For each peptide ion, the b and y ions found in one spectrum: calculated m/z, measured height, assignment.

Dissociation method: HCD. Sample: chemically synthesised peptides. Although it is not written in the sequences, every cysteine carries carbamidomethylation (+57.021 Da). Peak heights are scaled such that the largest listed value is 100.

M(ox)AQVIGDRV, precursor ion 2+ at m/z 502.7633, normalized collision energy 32
118.086 4 y1
219.080 28 b2
274.187 20 y2
280.164 3 y5²⁺
347.138 48 b3
389.214 4 y3
444.224 4 b8²⁺
446.236 67 y4
559.320 100 y5
658.388 76 y6
786.447 53 y7
857.484 20 y8
887.440 2 b8

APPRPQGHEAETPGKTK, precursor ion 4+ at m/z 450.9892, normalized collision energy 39
147.113 25 y1
169.097 26 b2
248.160 41 y2
265.668 25 y5²⁺
316.192 2 y6²⁺
324.185 6 b6²⁺
376.255 10 y3
385.532 2 y11³⁺
421.225 9 b8²⁺
428.218 5 y12³⁺
433.277 31 y4
475.901 3 b14³⁺
485.746 47 b9²⁺
521.265 12 b10²⁺
530.330 100 y5
544.953 9 y15³⁺
577.304 5 y16³⁺
577.794 5 y11²⁺
585.786 3 b11²⁺
631.377 19 y6
690.349 3 y13²⁺
704.384 3 b7
713.347 2 b14²⁺
760.420 9 y7
816.926 3 y15²⁺
831.457 17 y8
841.443 2 b8
960.500 7 y9
970.485 2 b9

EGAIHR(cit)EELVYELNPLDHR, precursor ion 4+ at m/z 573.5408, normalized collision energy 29
175.119 3 y1
312.178 33 y2
319.174 30 y5²⁺
376.196 12 y6²⁺
386.196 4 y9³⁺
427.205 10 y3
432.738 11 y7²⁺
497.259 19 y8²⁺
518.757 2 b9²⁺
540.289 4 y4
568.291 3 b10²⁺
578.791 100 y9²⁺
628.325 37 y10²⁺
637.342 72 y5
684.867 8 y11²⁺
706.348 2 b18³⁺
749.388 3 y12²⁺
751.385 28 y6
864.469 17 y7
923.422 4 b8
993.511 4 y8
1036.506 4 b9
1135.574 3 b10
1156.575 3 y9

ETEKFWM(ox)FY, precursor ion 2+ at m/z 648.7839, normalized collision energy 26
182.081 43 y1
231.098 8 b2
329.150 100 y2
360.140 2 b3
476.185 23 y3
484.713 14 b7²⁺
488.235 3 b4
558.247 5 b8²⁺
635.304 7 b5
662.264 9 y4
809.333 4 y5
821.383 17 b6
937.428 11 y6
968.418 48 b7
1066.470 19 y7
1115.487 12 b8
1167.518 3 y8

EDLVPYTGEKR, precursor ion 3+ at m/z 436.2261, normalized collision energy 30
175.119 8 y1
245.077 8 b2
295.666 3 y5²⁺
303.214 14 y2
358.161 3 b3
377.198 8 y6²⁺
425.725 100 y7²⁺
475.259 7 y8²⁺
489.278 13 y4
590.326 59 y5
753.389 36 y6
850.442 16 y7

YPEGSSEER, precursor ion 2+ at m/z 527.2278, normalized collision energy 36
175.119 15 y1
261.123 11 b2
304.162 23 y2
390.166 2 b3
433.204 3 y3
445.696 75 y8²⁺
520.236 9 y4
607.268 11 y5
664.290 100 y6
793.332 99 y7
890.385 31 y8

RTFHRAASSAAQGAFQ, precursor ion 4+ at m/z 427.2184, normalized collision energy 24
147.076 43 y1
294.145 25 y2
338.846 2 b9³⁺
362.525 3 b10³⁺
386.204 7 b11³⁺
420.733 1 b7²⁺
422.203 5 y4
428.890 14 b12³⁺
447.897 27 b13³⁺
464.249 2 b8²⁺
471.576 2 b14³⁺
507.765 27 b9²⁺
543.284 100 b10²⁺
550.262 5 y5
578.802 62 b11²⁺
621.299 2 y6
642.831 5 b12²⁺
671.342 63 b13²⁺
706.861 54 b14²⁺
780.395 1 b15²⁺

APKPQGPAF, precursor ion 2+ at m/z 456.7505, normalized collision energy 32
166.086 100 y1
169.097 33 b2
237.123 8 y2
290.166 5 b6²⁺
297.192 17 b3
334.176 17 y3
338.692 28 b7²⁺
374.211 7 b8²⁺
391.198 23 y4
421.232 61 y8²⁺
519.256 4 y5
522.303 22 b5
579.325 86 b6
616.309 50 y6
676.378 19 b7
744.404 43 y7
747.415 41 b8
841.457 19 y8

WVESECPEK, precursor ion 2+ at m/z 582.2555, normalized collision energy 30
147.113 4 y1
276.155 2 y2
286.155 17 b2
373.208 35 y3
415.198 2 b3
533.239 16 y4
662.281 7 y5
749.313 31 y6
878.356 100 y7
977.424 34 y8

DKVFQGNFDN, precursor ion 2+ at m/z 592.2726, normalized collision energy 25
133.061 94 y1
244.129 54 b2
248.088 33 y2
343.198 60 b3
395.156 24 y3
468.732 18 b8²⁺
490.266 77 b4
526.246 11 b9²⁺
566.221 36 y5
618.325 100 b5
675.346 14 b6
694.279 32 y6
789.389 45 b7
841.348 18 y7
936.457 31 b8
940.416 10 y8
1051.484 69 b9

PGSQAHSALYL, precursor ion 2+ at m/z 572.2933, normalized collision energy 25
132.102 10 y1
155.081 3 b2
242.114 2 b3
295.165 61 y2
333.154 3 b7²⁺
368.672 27 b8²⁺
370.172 3 b4
408.249 4 y3
425.214 100 b9²⁺
441.209 4 b5
506.746 68 b10²⁺
566.318 2 y5
578.268 15 b6
665.300 5 b7
703.377 5 y6
736.337 21 b8
774.414 3 y7
849.421 91 b9
902.473 1 y8
989.505 4 y9
1012.485 20 b10
1046.526 7 y10

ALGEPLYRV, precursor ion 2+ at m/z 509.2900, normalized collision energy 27
185.128 30 b2
242.150 16 b3
274.187 2 y2
324.197 16 y5²⁺
371.193 17 b4
437.251 3 y3
473.771 3 y8²⁺
550.335 2 y4
647.388 100 y5
776.430 4 y6
833.452 64 y7

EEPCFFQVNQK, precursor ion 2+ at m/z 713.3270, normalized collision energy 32
147.113 7 y1
259.092 12 b2
275.171 5 y2
389.214 25 y3
488.283 17 y4
535.758 6 y8²⁺
584.284 100 y9²⁺
616.341 14 y5
663.244 1 b5
763.410 31 y6
910.478 45 y7
1070.509 26 y8
1167.562 29 y9

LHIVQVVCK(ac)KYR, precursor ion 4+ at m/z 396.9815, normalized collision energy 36
175.119 40 y1
251.150 100 b2
318.695 6 y4²⁺
338.182 21 y2
364.234 52 b3
398.710 36 y5²⁺
448.245 21 y6²⁺
463.303 6 b4
466.277 25 y3
591.361 5 b5
636.383 35 y4
796.413 48 y5
895.482 16 y6